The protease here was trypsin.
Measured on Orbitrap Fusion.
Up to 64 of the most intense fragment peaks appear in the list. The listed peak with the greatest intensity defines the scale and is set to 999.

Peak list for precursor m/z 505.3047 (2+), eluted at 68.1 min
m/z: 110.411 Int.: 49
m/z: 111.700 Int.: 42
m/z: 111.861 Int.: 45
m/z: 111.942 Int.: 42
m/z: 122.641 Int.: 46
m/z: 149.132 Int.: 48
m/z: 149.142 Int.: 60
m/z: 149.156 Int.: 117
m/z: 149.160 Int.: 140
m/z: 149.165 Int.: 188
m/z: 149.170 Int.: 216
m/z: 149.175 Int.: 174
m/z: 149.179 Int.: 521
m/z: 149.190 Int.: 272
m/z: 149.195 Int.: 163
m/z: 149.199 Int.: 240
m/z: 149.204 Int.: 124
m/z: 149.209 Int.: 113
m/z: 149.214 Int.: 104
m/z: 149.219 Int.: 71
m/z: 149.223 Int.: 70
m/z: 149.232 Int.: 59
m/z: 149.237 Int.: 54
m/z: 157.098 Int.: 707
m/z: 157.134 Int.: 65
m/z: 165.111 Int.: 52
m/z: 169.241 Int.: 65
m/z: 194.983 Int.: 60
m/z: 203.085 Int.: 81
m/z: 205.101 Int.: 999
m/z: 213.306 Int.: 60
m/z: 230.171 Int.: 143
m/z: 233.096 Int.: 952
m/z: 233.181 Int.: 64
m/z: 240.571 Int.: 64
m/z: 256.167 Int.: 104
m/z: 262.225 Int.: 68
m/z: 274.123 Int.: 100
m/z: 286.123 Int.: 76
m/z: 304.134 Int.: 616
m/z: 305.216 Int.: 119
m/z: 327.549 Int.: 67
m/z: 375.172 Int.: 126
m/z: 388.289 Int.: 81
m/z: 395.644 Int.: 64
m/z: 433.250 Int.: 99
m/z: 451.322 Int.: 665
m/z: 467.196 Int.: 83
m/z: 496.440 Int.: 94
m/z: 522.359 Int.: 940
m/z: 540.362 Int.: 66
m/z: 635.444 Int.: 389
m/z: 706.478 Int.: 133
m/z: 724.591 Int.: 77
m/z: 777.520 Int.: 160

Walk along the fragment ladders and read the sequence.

The 2+ precursor at m/z 505.3047 corresponds to a neutral mass of 1008.595 Da.

Stepping through the y ions from the C-terminus, beginning from water plus a proton (19.018):
y1 451.322: +432.304 = K(+304.21)
y2 522.359: +71.037 = A
y3 635.444: +113.085 = L/I
y4 706.478: +71.034 = A
y5 777.520: +71.042 = A
Intact peptide (MH+) less the final y ion: 232.08 = perhaps M + T (order unknown)

The b series is read from the N-terminus and starts from a proton (1.007):
b2 233.096: +232.089 = perhaps M + T (order unknown)
b3 304.134: +71.038 = A
b4 375.172: +71.038 = A
Last b ion to MH+ minus water: 616.42 = a gap that this step does not resolve

Sequence with mass gaps: <232.089>AALAK[+304.2071]. L = Leu or Ile.

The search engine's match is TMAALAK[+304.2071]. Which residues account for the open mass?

232.089: TM, 232.088 by calculation
Calculated mass 1008.596 Da; observed 1008.595 Da.

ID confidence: high
Peak assignments: a2+ = 205.10, b2+ = 233.10, y2+ = 522.36, y1+ = 451.32, b3+ = 304.13, y3+ = 635.44, y5+ = 777.52, y4+ = 706.48, b4+ = 375.17, tag ion = 305.22, internal-AAL = 256.17, internal-MAA = 274.12, internal-MA = 203.09, b3-H2O+ = 286.12